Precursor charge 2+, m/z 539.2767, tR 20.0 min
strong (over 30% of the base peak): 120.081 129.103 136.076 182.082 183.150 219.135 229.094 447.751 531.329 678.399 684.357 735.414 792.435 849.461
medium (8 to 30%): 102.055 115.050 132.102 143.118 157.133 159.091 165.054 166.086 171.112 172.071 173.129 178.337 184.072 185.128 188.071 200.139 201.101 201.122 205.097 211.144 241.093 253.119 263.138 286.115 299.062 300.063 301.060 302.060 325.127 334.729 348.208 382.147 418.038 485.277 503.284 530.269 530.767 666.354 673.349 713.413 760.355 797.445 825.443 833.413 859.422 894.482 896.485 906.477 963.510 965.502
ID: GGGGGGGFGRVSL
ID confidence: 0.99
Other candidates: nothing close
PTMs: none; Mass error: +2.4 ppm; Cleavages seen: 10 of 12; Source protein: Keratin, type II cytoskeletal 5 (KRT5, P13647); Measured neutral mass: 1076.539 Da
Fragment annotation: 115.05: b2 | 120.08: immonium F | 132.10: y1 | 172.07: b3 | 201.10: a4 | 201.12: y2-H2O | 219.14: y2 | 229.09: b4 | 286.12: b5 | 325.13: b6-H2O | 382.15: b7-H2O | 530.27: prec-H2O²⁺ | 530.77: prec-NH3²⁺ | 531.33: y5 | 678.40: y6 | 735.41: y7 | 760.36: b10 | 792.44: y8 | 849.46: y9 | 859.42: b11 | 906.48: y10 | 963.51: y11

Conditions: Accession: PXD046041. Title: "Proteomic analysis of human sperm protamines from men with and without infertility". The sample derives from Homo sapiens. Recorded for this sample: material: sperm; extract: acid-extracted protamines, gel bands of protamine 1 and 2. The protease used was chymotrypsin. Note that the instrument was Orbitrap Fusion Lumos.